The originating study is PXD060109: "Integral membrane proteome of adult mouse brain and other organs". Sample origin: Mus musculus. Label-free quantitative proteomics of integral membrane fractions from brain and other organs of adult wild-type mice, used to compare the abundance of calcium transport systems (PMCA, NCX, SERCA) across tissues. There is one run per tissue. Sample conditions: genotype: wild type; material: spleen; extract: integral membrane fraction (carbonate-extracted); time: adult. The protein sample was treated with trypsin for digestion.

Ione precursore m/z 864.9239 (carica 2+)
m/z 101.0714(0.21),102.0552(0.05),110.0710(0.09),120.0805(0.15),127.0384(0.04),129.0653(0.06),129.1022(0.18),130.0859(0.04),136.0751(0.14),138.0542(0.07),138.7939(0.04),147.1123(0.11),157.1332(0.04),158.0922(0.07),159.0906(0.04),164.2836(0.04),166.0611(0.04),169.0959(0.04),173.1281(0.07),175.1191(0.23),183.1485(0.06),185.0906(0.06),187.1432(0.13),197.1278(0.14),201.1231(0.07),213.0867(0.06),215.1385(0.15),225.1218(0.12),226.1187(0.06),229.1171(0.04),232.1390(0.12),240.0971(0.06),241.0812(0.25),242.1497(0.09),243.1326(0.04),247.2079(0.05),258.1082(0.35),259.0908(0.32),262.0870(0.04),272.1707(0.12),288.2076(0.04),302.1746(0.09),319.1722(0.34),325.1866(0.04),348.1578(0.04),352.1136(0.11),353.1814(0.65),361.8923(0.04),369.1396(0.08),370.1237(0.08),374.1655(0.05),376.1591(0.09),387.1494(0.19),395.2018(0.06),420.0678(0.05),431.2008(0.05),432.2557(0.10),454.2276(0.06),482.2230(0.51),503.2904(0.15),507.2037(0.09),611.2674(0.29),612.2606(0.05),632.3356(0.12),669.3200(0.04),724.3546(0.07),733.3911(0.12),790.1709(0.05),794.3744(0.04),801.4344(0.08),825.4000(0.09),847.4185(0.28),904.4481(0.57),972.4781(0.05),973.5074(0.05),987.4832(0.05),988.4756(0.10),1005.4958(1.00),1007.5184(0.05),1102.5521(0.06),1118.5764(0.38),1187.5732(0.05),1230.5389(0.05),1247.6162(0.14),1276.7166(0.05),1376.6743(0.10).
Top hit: (pyro)-QIQEEITGNTEALSGR
Probability correct: 99%
Modifications: cyclisation to pyroglutamate on the N-terminus; Elemental formula: C71H117N21O29; Matched intensity: 73%; Backbone bonds with an ion: 14 of 15; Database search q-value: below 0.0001; Protein match: Alpha-parvin (Parva, Q9EPC1); Taxon: Mus musculus; Neutral mass: 1727.833 Da; Residues the ladder does not order: Q1-I2
Interpreted peaks:
  101.07 imm Q
  102.06 imm E
  158.09 y1-NH3+
  173.13 LS-CO internal
  175.12 y1+
  187.14 IT-CO internal
  197.13 a2+
  201.12 LS internal
  215.14 IT internal
  225.12 b2+
  232.14 y2+
  240.10 QE-H2O internal
  241.08 EE-H2O internal
  242.15 IQ internal
  243.13 EI internal
  258.11 QE internal
  259.09 EE internal
  319.17 y3+
  325.19 a3+
  353.18 b3+
  369.14 QEE-H2O internal
  374.17 TGNT internal
  387.15 QEE internal
  432.26 y4+
  454.23 a4+
  482.22 b4+
  503.29 y5+
  611.27 b5+
  632.34 y6+
  724.35 b6+
  733.39 y7+
  825.40 b7+
  847.42 y8+
  904.45 y9+
  987.48 y10-H2O+
  988.48 y10-NH3+
  1005.50 y10+
  1118.58 y11+
  1247.62 y12+
  1376.67 y13+